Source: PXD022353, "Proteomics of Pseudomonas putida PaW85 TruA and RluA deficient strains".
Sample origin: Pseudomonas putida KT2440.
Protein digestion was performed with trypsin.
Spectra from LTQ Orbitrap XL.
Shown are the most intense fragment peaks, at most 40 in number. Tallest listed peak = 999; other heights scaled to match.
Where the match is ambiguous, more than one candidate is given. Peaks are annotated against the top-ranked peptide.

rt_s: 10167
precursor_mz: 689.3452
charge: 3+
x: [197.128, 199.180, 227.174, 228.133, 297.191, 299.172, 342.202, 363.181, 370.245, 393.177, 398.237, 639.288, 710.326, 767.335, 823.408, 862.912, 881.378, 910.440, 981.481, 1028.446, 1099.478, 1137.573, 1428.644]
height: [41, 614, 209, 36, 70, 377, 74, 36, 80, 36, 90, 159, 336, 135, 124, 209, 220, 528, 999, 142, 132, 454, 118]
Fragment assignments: y3 = 393.18, y6 = 767.34, y7 = 881.38, y8 = 1028.45, y9 = 1099.48, y12 = 1428.64, y15^2 = 862.91, b2 = 227.17, b3 = 342.20, a2 = 199.18, internal PAK = 297.19
Proposed peptide: ILDPAKTEVAFNSTWMDK
Probability: 0.90
Other possibilities: none
Error: -2.5 ppm
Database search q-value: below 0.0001
Precursor neutral mass: 2065.014 Da
Residues whose order the peaks leave open: P4-K6, T7-V9, S13-W15, M16-K18
Probable co-eluting peptide: AAVGVASLAFEGMR (2+, m/z 689.86): b4 = 299.17, y3 = 363.18, b5 = 398.24, y5 = 639.29, y6 = 710.33, y7 = 823.41, y8 = 910.44, y9 = 981.48